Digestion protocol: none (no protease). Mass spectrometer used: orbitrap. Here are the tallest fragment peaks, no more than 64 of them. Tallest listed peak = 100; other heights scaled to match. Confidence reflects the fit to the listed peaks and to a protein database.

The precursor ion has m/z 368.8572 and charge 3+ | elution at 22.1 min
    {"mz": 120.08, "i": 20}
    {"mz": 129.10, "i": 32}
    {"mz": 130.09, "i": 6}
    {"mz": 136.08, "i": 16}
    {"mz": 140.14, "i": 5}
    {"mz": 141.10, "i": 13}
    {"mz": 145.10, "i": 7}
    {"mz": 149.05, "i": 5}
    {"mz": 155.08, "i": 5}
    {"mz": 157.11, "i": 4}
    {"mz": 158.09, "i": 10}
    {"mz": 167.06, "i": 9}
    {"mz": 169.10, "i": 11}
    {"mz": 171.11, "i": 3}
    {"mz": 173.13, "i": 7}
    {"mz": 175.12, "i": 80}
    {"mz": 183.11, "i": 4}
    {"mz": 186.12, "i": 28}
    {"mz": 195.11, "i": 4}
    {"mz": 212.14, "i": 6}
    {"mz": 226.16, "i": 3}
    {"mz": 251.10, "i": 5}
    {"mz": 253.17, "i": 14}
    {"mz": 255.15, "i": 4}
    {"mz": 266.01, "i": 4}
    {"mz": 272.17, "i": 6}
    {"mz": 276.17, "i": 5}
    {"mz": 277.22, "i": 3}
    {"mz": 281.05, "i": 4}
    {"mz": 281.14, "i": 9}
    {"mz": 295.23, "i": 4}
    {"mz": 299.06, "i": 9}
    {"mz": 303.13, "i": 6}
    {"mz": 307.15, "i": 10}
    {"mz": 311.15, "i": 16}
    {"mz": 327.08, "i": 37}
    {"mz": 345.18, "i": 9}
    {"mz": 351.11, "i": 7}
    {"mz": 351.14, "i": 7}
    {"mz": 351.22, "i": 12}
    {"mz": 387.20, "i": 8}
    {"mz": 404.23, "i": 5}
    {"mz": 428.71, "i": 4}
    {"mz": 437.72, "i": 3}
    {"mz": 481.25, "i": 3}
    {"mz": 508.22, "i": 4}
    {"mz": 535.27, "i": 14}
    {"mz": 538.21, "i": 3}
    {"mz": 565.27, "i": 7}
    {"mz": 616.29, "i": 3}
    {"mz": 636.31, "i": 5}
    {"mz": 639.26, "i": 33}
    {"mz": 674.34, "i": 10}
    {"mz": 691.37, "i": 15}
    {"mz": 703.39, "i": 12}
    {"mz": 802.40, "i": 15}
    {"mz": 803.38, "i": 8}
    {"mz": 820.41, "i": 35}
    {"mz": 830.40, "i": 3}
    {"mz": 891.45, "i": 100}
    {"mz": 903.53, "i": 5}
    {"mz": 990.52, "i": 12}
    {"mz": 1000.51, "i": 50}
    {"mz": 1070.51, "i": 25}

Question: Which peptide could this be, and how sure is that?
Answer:
1) NVAERMQTR: 0.99

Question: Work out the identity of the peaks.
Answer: 157.11: y1-H2O, 158.09: y1-NH3, 171.11: internal VA, 175.12: y1, 186.12: a2, 276.17: y2, 387.20: y3-NH3, 404.23: y3, 437.72: y7-NH3 2+, 535.27: y4, 674.34: y5-NH3, 691.37: y5, 802.40: y6-H2O, 803.38: y6-NH3, 820.41: y6, 891.45: y7, 990.52: y8

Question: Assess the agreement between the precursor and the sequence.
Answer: Theoretical m/z 368.8575; mass error -0.7 ppm.

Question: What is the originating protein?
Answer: Rab5 GDP/GTP exchange factor (RABGEF1, Q9UJ41), residues 188 to 196.

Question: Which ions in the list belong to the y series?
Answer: y1, y2, y3, y4, y5, y6, y7 and y8.

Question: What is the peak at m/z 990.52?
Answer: m/z 990.52 corresponds to y8, i.e. the last 8 residues (VAERMQTR), charge 1+.